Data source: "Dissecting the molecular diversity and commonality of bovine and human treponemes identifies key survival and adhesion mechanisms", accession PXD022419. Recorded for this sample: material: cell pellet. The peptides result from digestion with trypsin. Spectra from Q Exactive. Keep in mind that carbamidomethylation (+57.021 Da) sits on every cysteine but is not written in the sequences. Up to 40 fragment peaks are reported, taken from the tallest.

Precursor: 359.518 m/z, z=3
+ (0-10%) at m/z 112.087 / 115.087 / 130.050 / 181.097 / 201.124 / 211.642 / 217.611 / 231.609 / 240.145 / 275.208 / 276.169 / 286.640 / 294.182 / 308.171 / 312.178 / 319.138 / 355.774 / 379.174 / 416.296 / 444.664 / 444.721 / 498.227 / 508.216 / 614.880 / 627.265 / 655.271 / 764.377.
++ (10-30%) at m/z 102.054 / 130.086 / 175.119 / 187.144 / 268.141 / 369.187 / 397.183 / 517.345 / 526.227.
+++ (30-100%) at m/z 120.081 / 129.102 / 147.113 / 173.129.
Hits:
1. [-17.0265]-QREEEFKK - 99%
PTMs: cyclisation to pyroglutamate on the N-terminus | Intensity explained: 63% | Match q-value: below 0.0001 | Observed mass: 1075.532 Da
Peak assignments:
- immonium E, 102.054
- immonium R-NH3, 112.087
- immonium F, 120.081
- y1-H2O, 129.102
- y1-NH3, 130.086
- y1, 147.113
- y3++, 211.642
- a2, 240.145
- b2, 268.141
- y2, 275.208
- b5-H2O++, 319.138
- a3, 369.187
- b3-H2O, 379.174
- b3, 397.183
- b4-H2O, 508.216
- b4, 526.227
- b5, 655.271